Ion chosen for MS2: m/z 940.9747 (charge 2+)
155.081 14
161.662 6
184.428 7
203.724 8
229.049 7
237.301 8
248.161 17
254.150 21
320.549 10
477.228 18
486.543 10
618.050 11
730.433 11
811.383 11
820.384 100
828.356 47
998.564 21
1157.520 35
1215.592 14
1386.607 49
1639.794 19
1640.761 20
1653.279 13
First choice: KLPGVTQTEVGYMGGDTK (probable, 90%)
Modifications: none
Calculated mass: 1879.9350 Da
Share of listed intensity explained: 69%
Precursor neutral mass: 1879.935 Da
Order not fixed by the main ion series: K1-L2, P3-V5, T6-Q7, T8-V10, G11-M13, G14-D16, T17-K18
Fragment assignments: 155.081: internal PG | 248.161: y2+ | 254.150: internal PGV | 477.228: y5+ | 811.383: y16-H2O++ | 820.384: y16++ | 828.356: y8+ | 1157.520: y11+ | 1386.607: y13+ | 1639.794: y16+

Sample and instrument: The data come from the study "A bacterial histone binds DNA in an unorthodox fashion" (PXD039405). Experimental condition: organism: Bdellovibrio bacteriovorus; material: cells; extract: whole cell extract; method: Q Exactive, HCD, 120 min gradient. Digestion of the proteins employed trypsin. For these spectra the fragmentation method was HCD.